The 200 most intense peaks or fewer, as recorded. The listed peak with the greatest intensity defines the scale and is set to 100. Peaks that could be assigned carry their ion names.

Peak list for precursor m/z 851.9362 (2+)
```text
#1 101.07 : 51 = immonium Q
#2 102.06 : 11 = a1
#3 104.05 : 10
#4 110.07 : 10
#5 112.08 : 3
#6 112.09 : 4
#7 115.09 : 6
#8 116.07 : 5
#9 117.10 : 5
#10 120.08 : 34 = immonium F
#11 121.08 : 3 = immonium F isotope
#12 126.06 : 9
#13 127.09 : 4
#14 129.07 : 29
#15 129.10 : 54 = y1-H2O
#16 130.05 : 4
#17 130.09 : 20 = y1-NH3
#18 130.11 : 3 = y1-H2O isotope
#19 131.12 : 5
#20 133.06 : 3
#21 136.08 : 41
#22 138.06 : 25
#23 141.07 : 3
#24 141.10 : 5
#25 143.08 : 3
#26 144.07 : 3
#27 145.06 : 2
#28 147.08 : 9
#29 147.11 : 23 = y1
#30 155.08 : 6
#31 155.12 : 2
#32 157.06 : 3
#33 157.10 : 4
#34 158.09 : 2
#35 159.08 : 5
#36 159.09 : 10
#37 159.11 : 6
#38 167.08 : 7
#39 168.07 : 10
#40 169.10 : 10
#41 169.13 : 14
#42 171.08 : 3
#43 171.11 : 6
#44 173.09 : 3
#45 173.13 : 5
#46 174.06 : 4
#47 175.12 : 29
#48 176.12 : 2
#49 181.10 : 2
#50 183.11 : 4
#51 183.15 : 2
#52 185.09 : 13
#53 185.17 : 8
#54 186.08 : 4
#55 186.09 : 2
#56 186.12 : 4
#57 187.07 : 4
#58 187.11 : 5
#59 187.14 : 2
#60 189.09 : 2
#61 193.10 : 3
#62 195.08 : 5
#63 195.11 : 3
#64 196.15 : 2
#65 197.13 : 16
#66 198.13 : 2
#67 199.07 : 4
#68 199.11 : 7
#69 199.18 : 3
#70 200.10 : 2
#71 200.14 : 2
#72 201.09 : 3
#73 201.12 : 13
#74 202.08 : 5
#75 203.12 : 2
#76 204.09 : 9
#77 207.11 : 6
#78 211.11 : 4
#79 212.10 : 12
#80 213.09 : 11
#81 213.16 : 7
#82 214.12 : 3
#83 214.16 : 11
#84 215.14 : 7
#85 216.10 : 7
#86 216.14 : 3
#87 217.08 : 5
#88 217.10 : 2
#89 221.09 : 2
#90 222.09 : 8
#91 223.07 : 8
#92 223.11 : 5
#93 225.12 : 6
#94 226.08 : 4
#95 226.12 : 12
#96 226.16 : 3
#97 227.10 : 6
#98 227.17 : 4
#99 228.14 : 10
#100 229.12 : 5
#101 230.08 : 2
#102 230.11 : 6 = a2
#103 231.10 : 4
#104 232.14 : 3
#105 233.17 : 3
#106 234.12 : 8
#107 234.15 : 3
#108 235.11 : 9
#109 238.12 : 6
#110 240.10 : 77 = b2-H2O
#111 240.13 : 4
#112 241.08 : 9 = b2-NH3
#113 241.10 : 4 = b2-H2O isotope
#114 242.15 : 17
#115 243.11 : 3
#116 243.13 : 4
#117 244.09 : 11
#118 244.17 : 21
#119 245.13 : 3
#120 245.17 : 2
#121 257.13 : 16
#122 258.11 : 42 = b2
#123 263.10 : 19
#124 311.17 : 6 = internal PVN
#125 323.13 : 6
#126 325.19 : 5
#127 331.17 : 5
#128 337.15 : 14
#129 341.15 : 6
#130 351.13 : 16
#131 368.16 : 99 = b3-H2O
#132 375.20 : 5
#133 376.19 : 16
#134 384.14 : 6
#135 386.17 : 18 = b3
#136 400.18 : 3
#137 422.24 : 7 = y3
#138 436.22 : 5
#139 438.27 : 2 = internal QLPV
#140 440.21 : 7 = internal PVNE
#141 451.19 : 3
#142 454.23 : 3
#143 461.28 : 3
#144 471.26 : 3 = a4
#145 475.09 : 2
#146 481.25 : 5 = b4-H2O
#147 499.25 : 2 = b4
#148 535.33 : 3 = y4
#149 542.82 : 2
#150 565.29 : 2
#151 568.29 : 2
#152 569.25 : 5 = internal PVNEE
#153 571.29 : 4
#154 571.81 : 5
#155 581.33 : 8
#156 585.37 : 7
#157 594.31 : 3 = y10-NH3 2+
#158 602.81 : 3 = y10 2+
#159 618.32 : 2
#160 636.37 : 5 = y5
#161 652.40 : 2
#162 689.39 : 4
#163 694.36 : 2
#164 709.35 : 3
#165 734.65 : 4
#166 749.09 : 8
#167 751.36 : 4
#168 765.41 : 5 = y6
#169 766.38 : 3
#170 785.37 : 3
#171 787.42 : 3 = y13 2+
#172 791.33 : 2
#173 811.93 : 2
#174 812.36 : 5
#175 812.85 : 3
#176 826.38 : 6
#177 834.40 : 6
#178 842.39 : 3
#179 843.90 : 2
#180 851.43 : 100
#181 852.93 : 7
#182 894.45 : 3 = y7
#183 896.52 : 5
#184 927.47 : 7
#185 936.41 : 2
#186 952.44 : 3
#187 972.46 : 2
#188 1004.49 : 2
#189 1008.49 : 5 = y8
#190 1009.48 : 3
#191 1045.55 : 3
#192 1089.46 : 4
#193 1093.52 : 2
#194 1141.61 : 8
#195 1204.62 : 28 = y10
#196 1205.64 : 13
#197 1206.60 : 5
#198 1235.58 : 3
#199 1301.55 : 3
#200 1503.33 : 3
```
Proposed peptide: EQQLPVNEETLFQK (99%)
Theoretical neutral mass: 1701.8574 Da
Error: +0.3 ppm
Share of listed intensity explained: 33%
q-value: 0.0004
Protein match: Pogo transposable element with ZNF domain (POGZ, Q7Z3K3)
Precursor neutral mass: 1701.858 Da
Order not shown by the fragments: P5-V6, F12-Q13

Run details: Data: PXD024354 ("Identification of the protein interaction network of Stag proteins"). Sample: Homo sapiens. Digest: trypsin. These spectra were measured on Q Exactive. Note that fragments of known charge are reported as if singly charged.